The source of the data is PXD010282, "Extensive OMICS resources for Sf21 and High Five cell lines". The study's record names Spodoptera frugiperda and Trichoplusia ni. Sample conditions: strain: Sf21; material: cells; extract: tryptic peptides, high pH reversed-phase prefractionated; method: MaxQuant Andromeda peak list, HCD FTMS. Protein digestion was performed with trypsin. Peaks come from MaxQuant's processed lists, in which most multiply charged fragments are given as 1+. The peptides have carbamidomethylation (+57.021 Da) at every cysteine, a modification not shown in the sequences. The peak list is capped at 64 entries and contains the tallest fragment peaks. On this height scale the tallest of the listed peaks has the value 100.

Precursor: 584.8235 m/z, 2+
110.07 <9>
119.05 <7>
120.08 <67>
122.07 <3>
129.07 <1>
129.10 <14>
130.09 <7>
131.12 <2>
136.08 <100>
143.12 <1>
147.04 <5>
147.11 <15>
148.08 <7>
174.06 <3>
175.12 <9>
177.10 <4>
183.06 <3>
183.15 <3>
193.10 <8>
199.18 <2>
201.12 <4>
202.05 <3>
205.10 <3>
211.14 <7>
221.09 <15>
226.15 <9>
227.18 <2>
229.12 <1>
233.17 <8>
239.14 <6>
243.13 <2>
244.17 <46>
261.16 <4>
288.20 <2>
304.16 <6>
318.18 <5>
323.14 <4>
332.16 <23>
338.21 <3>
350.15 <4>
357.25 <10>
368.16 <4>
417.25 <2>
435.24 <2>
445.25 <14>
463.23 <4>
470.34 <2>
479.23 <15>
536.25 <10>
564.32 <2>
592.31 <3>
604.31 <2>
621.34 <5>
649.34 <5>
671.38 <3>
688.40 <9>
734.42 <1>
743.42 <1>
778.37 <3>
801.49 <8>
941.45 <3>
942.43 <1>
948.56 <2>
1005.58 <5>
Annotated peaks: imm F (120.08); y1-H2O (129.10); y1-NH3 (130.09); imm Y (136.08); y1 (147.11); internal-GF-CO (177.10); internal-LP-CO (183.15); a2 (193.10); internal-IL-CO (199.18); internal-GF (205.10); internal-LP (211.14); b2 (221.09); y2-H2O (226.15); internal-IL (227.18); internal-FL-CO (233.17); y2 (244.17); internal-FL (261.16); internal-LW[+31.9898]-CO (304.16); internal-GFL (318.18); internal-LW[+31.9898] (332.16); y3 (357.25); b3 (368.16); internal-LW[+31.9898]I (445.25); b4-H2O (463.23); y4 (470.34); internal-FLW[+31.9898] (479.23); internal-GFLW[+31.9898] (536.25); internal-FLW[+31.9898]I (592.31); y5-NH3 (671.38); y5 (688.40); y6 (801.49); y7 (948.56); y8 (1005.58)
Sequence: YGFLW[+31.9898]ILPK
Match probability: 90%
Error: -0.3 ppm
Matched intensity: 81%
Stretches of unproven order: none